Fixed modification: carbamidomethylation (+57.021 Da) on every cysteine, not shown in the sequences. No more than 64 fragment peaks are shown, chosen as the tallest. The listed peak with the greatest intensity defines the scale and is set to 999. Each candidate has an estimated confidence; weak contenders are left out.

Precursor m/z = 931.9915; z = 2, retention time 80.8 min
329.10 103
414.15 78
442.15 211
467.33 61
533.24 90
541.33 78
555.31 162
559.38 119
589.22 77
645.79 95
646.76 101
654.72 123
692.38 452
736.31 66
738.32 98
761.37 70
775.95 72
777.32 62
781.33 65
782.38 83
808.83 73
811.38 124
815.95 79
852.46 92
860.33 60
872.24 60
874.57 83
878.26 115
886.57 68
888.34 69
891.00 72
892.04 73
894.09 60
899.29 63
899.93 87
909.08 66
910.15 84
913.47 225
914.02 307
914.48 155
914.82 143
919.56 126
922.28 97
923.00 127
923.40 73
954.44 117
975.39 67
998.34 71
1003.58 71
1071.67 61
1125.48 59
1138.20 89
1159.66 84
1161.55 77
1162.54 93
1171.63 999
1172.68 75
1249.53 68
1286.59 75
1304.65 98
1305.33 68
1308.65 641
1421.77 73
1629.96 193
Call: DVNLIHPVDVTTPVESK 0.99
Elemental formula: C82H135N21O28
Theoretical neutral mass: 1861.9785 Da
Precursor error: -5.4 ppm
Source protein: 3-hydroxyacyl-CoA dehydrogenase NAD binding domain-containing protein (AB1Y20_008036, A0AB34IWP0)
Position in protein: 463-479
Observed mass: 1861.968 Da
Ions assigned: 559.38 is y5, 761.37 is y7, 1171.63 is y11, 1308.65 is y12, 654.72 is y12²⁺, 1421.77 is y13, 874.57 is y16²⁺, 329.10 is b3, 442.15 is b4, 555.31 is b5, 692.38 is b6, 1003.58 is b9, 1304.65 is b12, 1629.96 is b15, 541.33 is y5-H2O, 645.79 is y12-H2O²⁺, 1286.59 is b12-H2O, 414.15 is a4, 923.00 is precursor-H2O²⁺, 1172.68 is y11 M+1

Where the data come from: Origin (species): Prymnesium parvum. Recorded for this sample: strain: 12B1; material: lyophilized cell pellet; extract: tryptic peptides (urea/SDS lysate). Peptides were produced with trypsin as the protease. Acquisition details: instrument Orbitrap Fusion, fragmentation CID. MS2 resolution: low (0.5 m/z tolerance).